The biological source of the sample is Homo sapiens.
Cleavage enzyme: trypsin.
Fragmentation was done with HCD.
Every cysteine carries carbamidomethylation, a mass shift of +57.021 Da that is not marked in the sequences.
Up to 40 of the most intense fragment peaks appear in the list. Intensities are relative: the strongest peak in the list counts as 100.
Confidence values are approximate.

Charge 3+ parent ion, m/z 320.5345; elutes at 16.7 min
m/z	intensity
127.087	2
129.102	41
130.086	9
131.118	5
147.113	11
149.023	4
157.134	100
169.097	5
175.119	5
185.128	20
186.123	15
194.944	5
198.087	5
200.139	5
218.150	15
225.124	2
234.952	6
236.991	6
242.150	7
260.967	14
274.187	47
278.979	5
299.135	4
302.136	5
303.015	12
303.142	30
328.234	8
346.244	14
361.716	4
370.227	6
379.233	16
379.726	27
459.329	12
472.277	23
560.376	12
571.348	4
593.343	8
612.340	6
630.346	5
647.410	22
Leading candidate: ALQSTLKAK
Confidence: secure
Formula: C42H78N12O13
Share of listed intensity explained: 58%
Backbone bonds with an ion: 7 of 8
Species: Homo sapiens
Neutral mass: 958.582 Da
Stretches of unproven order: A1-L2
Fragment ions: {"a2": 157.134, "y1-H2O": 129.102, "y7-NH3^2": 379.726, "y6": 647.410, "b2": 185.128, "y7-H2O^2": 379.233, "y2": 218.150, "y3": 346.244, "y4": 459.329, "y5": 560.376, "y1": 147.113, "y1-NH3": 130.086, "y3-H2O": 328.234, "int. LQ": 242.150, "y2-H2O": 200.139}